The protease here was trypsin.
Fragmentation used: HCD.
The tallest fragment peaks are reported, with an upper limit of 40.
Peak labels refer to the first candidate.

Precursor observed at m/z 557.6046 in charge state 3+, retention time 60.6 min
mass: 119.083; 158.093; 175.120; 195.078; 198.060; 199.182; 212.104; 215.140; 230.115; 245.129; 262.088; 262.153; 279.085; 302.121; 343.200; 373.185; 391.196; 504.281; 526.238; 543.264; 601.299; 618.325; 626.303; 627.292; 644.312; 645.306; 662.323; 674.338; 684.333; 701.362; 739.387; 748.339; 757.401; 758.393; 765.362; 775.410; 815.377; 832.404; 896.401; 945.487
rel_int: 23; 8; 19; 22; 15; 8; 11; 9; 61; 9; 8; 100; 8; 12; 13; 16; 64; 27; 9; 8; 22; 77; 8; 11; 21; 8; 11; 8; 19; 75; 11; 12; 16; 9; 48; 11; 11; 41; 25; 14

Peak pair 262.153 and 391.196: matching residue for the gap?
The interval measures 129.043 and matches glutamate (E), residue mass 129.043.

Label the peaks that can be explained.
158.093 (y1-NH3) | 175.120 (y1) | 212.104 (b2-H2O) | 215.140 (internal-LT) | 230.115 (b2) | 245.129 (y2-NH3) | 262.088 (internal-M[Oxidation]N) | 262.153 (y2) | 279.085 (internal-MM[Oxidation]) | 343.200 (b3) | 373.185 (y3-H2O) | 391.196 (y3) | 504.281 (y4) | 601.299 (y5-NH3) | 618.325 (y5) | 644.312 (b6-H2O) | 662.323 (b6) | 701.362 (y6-CH4SO) | 748.339 (y6-NH3) | 757.401 (b7-H2O) | 765.362 (y6) | 775.410 (b7) | 832.404 (y7-CH4SO) | 896.401 (y7) | 945.487 (y8-CH4SO)

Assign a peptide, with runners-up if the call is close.
TQLTSMLMM[Oxidation]NLESR
Certainty: 0.99

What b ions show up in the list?
b2, b3, b6 and b7.